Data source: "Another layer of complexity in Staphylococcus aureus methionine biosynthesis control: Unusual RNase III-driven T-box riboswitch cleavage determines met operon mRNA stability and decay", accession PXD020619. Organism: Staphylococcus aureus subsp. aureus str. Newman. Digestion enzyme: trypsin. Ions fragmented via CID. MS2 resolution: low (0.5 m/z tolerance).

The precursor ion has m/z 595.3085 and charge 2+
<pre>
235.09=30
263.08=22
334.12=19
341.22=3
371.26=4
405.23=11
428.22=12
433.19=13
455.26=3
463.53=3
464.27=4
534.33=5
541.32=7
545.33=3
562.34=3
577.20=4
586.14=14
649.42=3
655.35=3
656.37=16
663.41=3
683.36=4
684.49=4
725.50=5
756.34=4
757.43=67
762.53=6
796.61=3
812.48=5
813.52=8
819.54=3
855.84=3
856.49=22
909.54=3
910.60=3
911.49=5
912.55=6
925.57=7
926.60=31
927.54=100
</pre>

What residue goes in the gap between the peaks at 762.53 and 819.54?
The observed gap, 57.01, agrees with the residue mass of glycine (G), 57.02.

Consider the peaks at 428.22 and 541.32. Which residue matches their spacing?
It works out to 113.10, which fits leucine or isoleucine (L/I) (residue mass 113.08).

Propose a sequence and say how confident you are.
YVAVTDLGADR[+10.0083]
Chance of being right: 99%

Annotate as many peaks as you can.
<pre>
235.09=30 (a2)
263.08=22 (b2)
334.12=19 (b3)
341.22=3 (?)
371.26=4 (y3)
405.23=11 (a4)
428.22=12 (y4)
433.19=13 (b4)
455.26=3 (?)
463.53=3 (?)
464.27=4 (y9++)
534.33=5 (b5)
541.32=7 (y5)
545.33=3 (?)
562.34=3 (?)
577.20=4 (?)
586.14=14 (prec-H2O++)
649.42=3 (b6)
655.35=3 (?)
656.37=16 (y6)
663.41=3 (?)
683.36=4 (?)
684.49=4 (?)
725.50=5 (?)
756.34=4 (?)
757.43=67 (y7)
762.53=6 (b7)
796.61=3 (?)
812.48=5 (?)
813.52=8 (?)
819.54=3 (b8)
855.84=3 (?)
856.49=22 (y8)
909.54=3 (y9-H2O)
910.60=3 (?)
911.49=5 (?)
912.55=6 (?)
925.57=7 (?)
926.60=31 (?)
927.54=100 (y9)
</pre>

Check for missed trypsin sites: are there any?
None.